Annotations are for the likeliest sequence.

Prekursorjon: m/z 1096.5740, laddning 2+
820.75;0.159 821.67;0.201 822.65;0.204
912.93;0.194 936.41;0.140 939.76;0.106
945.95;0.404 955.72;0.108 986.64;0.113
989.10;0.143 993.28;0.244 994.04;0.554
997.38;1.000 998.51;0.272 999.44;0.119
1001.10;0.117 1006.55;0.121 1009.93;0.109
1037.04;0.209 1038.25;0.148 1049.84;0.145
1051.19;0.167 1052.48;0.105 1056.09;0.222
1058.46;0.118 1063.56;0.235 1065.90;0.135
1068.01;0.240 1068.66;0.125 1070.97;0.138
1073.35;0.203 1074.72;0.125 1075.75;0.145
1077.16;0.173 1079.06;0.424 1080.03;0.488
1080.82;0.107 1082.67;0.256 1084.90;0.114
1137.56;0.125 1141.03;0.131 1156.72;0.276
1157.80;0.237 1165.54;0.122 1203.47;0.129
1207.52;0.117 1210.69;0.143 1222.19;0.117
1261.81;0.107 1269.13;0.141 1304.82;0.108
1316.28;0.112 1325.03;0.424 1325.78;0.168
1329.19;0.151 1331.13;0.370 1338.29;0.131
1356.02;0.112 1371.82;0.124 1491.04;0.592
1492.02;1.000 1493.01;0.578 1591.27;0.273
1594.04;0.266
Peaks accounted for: none made
Assignment: unidentified

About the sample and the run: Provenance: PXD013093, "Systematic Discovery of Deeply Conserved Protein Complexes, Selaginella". The sample was prepared from Selaginella moellendorffii. Experimental condition: run type: fraction series; material: green tissue; extract: native protein extract, size exclusion chromatography; fraction: SEC fraction 05. Cleavage enzyme: trypsin. Data acquired on Orbitrap Fusion Lumos. Fragment tolerance: 0.5 m/z.